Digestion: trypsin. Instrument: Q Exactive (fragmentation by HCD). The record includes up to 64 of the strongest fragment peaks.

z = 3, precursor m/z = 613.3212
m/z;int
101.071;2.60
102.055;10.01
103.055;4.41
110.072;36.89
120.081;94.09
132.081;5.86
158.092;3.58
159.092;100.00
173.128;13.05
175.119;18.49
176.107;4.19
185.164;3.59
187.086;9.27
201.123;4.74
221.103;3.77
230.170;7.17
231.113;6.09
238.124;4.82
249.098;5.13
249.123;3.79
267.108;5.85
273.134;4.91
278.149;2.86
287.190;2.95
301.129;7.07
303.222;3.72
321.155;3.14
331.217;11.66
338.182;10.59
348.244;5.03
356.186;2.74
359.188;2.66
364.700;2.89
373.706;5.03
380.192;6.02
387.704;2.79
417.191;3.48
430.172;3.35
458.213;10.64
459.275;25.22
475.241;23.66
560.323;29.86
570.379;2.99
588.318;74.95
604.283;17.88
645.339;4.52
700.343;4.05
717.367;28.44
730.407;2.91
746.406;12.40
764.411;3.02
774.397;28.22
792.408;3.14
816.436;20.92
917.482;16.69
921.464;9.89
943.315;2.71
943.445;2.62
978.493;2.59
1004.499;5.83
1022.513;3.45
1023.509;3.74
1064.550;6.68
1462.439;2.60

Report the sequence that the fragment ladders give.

For precursor m/z 613.3212 and charge 3+: neutral mass 1836.942 Da.

The y ions, taken from the C-terminus, build up from water plus a proton (19.018):
y1 175.119: +156.101 = R
y2 338.182: +163.063 = Y
y3 475.241: +137.059 = H
y4 604.283: +129.042 = E
y5 717.367: +113.084 = L/I
y6 816.436: +99.069 = V
y7 917.482: +101.046 = T
y8 1064.550: +147.068 = F
From the final y ion to the whole peptide (MH+): 773.40 = an unread stretch

The b-ion series, read from the N-terminus, with a start of 1.007 (one proton):
b1 331.217: +330.210 = T with the terminal +229.16
b2 459.275: +128.058 = Q
b3 588.318: +129.043 = E
b4 774.397: +186.079 = W
b5 921.464: +147.067 = F
b6 1022.513: +101.049 = T

The matching sequence is (+229.16)-TQEWFTVLEHYR, which has a calculated mass of 1836.936 Da. Note that the steps do not separate L from I.

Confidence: confident, 99%
Fragment matches: 159.09 -> imm(W), 120.08 -> imm(F), 588.32 -> b3+, 110.07 -> imm(H), 560.32 -> a3+, 717.37 -> y5+, 774.40 -> b4+, 459.28 -> b2+, 475.24 -> y3+, 816.44 -> y6+, 175.12 -> y1+, 604.28 -> y4+, 917.48 -> y7+, 173.13 -> int. TV-CO, 746.41 -> a4+, 331.22 -> b1+, 458.21 -> y3-NH3+, 338.18 -> y2+, 102.06 -> imm(E), 921.46 -> b5+, 230.17 -> whole tag, 301.13 -> int. HY, 1064.55 -> y8+, 231.11 -> int. FT-H2O, 380.19 -> int. LEH, 267.11 -> int. EH, 1004.50 -> b6-H2O+, 249.10 -> int. EH-H2O, 273.13 -> int. HY-CO, 238.12 -> y3++, 201.12 -> int. TV, 700.34 -> y5-NH3+, 249.12 -> int. FT, 1023.51 -> b6+ isotope, 303.22 -> a1+, 158.09 -> y1-NH3+, 1022.51 -> b6+, 430.17 -> int. EHY, 321.16 -> y2-NH3+, 359.19 -> y5++, 101.07 -> imm(Q)